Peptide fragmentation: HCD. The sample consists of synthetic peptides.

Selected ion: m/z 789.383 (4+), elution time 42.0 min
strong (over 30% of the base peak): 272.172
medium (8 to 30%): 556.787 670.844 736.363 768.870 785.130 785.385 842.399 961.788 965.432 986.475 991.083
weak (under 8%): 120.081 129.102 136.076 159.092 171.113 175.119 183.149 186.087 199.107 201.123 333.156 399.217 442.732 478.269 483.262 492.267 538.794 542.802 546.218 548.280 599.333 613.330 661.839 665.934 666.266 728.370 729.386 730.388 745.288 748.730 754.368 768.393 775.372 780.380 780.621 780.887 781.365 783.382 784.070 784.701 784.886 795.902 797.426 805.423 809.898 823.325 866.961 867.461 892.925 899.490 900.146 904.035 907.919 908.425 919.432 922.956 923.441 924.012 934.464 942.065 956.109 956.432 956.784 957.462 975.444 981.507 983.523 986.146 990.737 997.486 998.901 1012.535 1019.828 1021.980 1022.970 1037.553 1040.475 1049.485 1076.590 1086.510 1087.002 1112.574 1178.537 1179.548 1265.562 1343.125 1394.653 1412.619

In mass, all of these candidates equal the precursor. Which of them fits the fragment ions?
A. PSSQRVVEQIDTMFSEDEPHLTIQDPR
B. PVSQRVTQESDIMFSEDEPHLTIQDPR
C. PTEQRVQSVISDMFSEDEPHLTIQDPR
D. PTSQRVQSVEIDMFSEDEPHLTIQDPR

Choice D (PTSQRVQSVEIDMFSEDEPHLTIQDPR).

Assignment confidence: 0.99
Assignments: 120.081 -> imm. F | 171.113 -> a2 | 175.119 -> y1 | 199.107 -> b2 | 272.172 -> y2 | 399.217 -> b7^2+ | 442.732 -> b8^2+ | 483.262 -> b9-H2O^2+ | 492.267 -> b9^2+ | 538.794 -> y9^2+ | 548.280 -> b10-NH3^2+ | 556.787 -> b10^2+ | 613.330 -> b11^2+ | 661.839 -> b12-H2O^2+ | 670.844 -> b12^2+ | 729.386 -> y6 | 736.363 -> b13^2+ | 768.870 -> y13^2+ | 784.886 -> parent-H2O^4+ | 785.130 -> parent-NH3^4+ | 785.385 -> parent-NH3^4+ 13C | 797.426 -> b7 | 809.898 -> b14^2+ | 842.399 -> y14^2+ | 907.919 -> y15^2+ | 908.425 -> y15^2+ 13C | 923.441 -> b24^3+ | 956.432 -> y16-H2O^2+ | 961.788 -> b25^3+ | 965.432 -> y16^2+ | 975.444 -> b17^2+ | 983.523 -> b9 | 986.146 -> y25^3+ | 986.475 -> y25^3+ 13C | 1019.828 -> y26^3+ | 1021.980 -> y17^2+ | 1076.590 -> y9 | 1086.510 -> y18^2+ | 1112.574 -> b10 | 1179.548 -> y20^2+